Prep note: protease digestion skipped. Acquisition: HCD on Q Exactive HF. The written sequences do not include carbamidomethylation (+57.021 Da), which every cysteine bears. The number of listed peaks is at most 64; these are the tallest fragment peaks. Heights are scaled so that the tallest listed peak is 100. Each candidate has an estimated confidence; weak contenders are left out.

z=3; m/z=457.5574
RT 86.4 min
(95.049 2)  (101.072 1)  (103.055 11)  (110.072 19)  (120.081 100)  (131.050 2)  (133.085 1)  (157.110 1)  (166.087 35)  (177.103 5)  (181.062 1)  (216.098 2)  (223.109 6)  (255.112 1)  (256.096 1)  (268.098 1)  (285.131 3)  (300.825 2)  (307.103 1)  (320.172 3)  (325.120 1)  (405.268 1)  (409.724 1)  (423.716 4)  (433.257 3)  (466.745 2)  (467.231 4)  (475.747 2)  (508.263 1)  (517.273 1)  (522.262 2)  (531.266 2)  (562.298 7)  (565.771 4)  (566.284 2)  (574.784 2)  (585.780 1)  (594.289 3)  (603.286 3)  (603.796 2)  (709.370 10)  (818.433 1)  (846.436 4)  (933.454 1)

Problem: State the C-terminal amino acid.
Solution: Phenylalanine, F.

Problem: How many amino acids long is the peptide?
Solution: Length: 11 residues.

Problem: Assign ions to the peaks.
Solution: y1 166.09 | y2 223.11 | b2 320.17 | b3 433.26 | b4 562.30 | b5 709.37 | b6 846.44 | b6²⁺ 423.72 | b7 933.45 | b7²⁺ 467.23 | b8²⁺ 531.27 | b9²⁺ 574.78 | b10²⁺ 603.29 | b8-H2O²⁺ 522.26 | b9-H2O²⁺ 565.77 | b10-H2O²⁺ 594.29 | a3 405.27 | a6 818.43 | internal SQ 216.10 | Imm-Q 101.07 | Imm-H 110.07 | Imm-F 120.08

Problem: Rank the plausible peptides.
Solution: RYIEFHSQSGF - confident, 99%

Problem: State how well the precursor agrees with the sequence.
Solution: Error in ppm: +6.5 (calculated m/z 457.5544).

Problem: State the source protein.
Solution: Nucleolar protein 10 (NOL10, Q9BSC4), residues 117 to 127.

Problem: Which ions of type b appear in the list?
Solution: b2, b3, b4, b5, b6, b7, b8, b9 and b10.

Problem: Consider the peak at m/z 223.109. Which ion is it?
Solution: m/z 223.109 = y2; the last 2 residues (GF), charge 1+.